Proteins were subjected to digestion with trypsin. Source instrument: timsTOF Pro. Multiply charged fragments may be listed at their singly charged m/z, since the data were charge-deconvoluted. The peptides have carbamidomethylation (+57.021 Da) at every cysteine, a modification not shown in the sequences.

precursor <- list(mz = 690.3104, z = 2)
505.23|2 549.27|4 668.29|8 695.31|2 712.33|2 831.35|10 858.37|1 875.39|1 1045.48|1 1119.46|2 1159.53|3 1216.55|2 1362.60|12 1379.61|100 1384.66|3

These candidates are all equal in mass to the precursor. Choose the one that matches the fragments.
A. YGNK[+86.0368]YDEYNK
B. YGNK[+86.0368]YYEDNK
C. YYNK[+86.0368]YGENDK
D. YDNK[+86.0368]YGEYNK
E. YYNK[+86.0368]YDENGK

Option B. b and y ions that find a matching peak: 8 for A, 10 for B, 3 for C, 2 for D and 1 for E.

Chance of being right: 90%
Annotation: y4 (505.23) | y5 (668.29) | y6 (831.35) | y7 (1045.48) | y8 (1159.53) | y9 (1216.55) | b4 (549.27) | b5 (712.33) | b6 (875.39) | b8 (1119.46) | b5-NH3 (695.31) | b6-NH3 (858.37) | p (1379.61)